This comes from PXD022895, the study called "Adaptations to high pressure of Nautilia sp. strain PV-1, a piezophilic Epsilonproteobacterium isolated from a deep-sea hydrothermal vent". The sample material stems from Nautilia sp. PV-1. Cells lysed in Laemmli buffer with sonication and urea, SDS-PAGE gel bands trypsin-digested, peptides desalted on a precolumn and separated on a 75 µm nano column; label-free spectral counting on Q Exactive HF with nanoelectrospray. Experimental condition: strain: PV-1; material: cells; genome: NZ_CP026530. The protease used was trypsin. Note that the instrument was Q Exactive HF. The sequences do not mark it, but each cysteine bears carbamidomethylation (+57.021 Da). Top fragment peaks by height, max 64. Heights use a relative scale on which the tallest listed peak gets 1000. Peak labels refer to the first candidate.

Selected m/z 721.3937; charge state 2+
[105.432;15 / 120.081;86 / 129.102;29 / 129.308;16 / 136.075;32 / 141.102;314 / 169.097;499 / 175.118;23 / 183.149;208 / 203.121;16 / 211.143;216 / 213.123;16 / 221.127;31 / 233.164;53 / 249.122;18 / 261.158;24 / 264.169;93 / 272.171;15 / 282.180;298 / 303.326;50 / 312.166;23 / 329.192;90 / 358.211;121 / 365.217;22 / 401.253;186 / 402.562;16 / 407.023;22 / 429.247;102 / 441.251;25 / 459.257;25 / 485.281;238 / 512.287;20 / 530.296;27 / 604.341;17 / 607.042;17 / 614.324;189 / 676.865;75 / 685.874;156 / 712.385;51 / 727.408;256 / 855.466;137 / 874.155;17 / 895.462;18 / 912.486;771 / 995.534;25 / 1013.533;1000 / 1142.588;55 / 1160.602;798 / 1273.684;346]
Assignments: y1 +R = 175.12, y2 +P = 272.17, y3 +G = 329.19, y5 +GV = 485.28, y6 +E = 614.32, y7 +I = 727.41, y8 +Q = 855.47, y9 +G = 912.49, y10 +T = 1013.53, y11 +F = 1160.60, y12 +L = 1273.68, y13^2 +P = 685.87, b2 +AP = 169.10, b3 +L = 282.18, b4 +F = 429.25, b5 +T = 530.30, y3-NH3 = 312.17, y9-NH3 = 895.46, y11-H2O = 1142.59, y13-H2O^2 = 676.87, b3-H2O = 264.17, b5-H2O = 512.29, a2 = 141.10, a4 = 401.25, precursor-H2O^2 = 712.39, PL-CO internal = 183.15, PL internal = 211.14, FT-CO internal = 221.13, LF-CO internal = 233.16, FT internal = 249.12, LF internal = 261.16, PLF internal = 358.21, PLFT internal = 459.26, immonium F = 120.08
Top hit: APLFTGQIEGVGPR
Conf.: 0.99
Mods: none
Molecular formula: C65H104N18O19
Source protein: tRNA uridine 5-carboxymethylaminomethyl modification enzyme MnmG (mnmG, B9L7W7)
Residues whose order the peaks leave open: G10-V11